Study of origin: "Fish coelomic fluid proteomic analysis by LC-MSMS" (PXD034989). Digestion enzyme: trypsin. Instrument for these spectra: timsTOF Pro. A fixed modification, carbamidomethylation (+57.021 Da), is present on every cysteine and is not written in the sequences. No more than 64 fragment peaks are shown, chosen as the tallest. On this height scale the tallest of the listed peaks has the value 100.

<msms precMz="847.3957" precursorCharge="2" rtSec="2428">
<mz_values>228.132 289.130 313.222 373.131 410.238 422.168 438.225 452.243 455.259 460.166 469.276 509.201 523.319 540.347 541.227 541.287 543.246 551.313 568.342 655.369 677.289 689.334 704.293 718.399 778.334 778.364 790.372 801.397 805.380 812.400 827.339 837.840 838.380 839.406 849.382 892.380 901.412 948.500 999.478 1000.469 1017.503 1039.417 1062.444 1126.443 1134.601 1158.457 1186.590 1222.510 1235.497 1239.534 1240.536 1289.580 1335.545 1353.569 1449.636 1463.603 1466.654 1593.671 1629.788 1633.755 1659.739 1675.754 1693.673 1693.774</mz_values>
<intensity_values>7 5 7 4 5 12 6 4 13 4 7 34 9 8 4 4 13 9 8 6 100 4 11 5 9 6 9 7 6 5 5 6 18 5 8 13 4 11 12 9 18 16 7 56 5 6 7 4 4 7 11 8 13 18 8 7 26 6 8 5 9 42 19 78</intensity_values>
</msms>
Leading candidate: AGVINLSM(+15.99)NTPASCKD
Confidence in the match: confident, 99%
Molecular formula: C68H116N20O26S2 | Mass error: -2.5 ppm | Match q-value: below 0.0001 | Order taken from the database: A1-V3, P11-A12, C14-D16
Annotated peaks: y(6) 677.289 | parent 1693.774 | y(10) 1126.443 | y(4) 509.201 | y(13) 1466.654 | b(10) 1017.503 | y(12) 1353.569 | parent-H2O(2+) 838.380 | y(9) 1039.417 | b(5) 455.259 | y(12)-H2O 1335.545 | y(8) 892.380 | y(3) 422.168 | b(10)-H2O 999.478 | y(11) M+1 1240.536 | y(7) 778.334 | b(10)-NH3 1000.469 | b(6)-NH3 551.313 | b(6) 568.342 | y(12)-CH4SO 1289.580 | y(13)-NH3 1449.636 | a(6) 540.347 | y(11) 1239.534 | b(3) 228.132 | y(10)-CH4SO 1062.444 | b(7) 655.369 | internal-CK 289.130 | y(11)-NH3 1222.510